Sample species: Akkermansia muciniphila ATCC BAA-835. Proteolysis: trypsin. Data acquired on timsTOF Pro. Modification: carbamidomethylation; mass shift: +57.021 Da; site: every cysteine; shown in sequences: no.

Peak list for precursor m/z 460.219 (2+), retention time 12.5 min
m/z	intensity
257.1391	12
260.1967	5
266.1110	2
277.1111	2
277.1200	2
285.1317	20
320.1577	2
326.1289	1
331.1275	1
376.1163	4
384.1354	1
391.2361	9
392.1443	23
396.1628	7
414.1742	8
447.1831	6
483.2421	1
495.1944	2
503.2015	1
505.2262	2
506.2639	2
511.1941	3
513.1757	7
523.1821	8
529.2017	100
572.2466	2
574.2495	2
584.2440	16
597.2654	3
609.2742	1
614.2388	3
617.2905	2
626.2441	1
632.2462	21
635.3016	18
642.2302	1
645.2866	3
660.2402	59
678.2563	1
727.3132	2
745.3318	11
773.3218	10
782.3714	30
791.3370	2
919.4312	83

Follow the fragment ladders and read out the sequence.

Precursor record: m/z 460.219 | charge 2+ | neutral mass 918.423 Da.

With water plus a proton (19.018) as the starting point, the y ladder from the C-terminus reads:
y2 260.1967: +241.1789 = a gap, perhaps K + L/I
y3 391.2361: +131.0394 = M
y4 506.2639: +115.0278 = D
y5 635.3016: +129.0377 = E
y6 782.3714: +147.0698 = F
What is left from the last y ion to MH+: 137.06 = H

b ions in order from the N-terminus, measured from a proton (1.007):
b2 285.1317: +284.1244 = a gap, perhaps F + H
b3 414.1742: +129.0425 = E
b4 529.2017: +115.0275 = D
b5 660.2402: +131.0385 = M
b6 773.3218: +113.0816 = L/I
From the last b ion to the whole peptide (MH+ - H2O): 128.10 = K

The matched peptide reads HFEDMLK and has a calculated mass of 918.427 Da. Caveat: nothing in these steps tells L from I.

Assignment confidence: 0.99
Marked peaks:
a2	257.14
y2	260.20
b2	285.13
int(EDM)	376.12
y3	391.24
int(FED)	392.14
b3-H2O	396.16
b3	414.17
y4	506.26
b4-H2O	511.19
int(FEDM)	523.18
b4	529.20
y5-H2O	617.29
a5	632.25
y5	635.30
b5-H2O	642.23
b5	660.24
a6	745.33
b6	773.32
y6	782.37
parent	919.43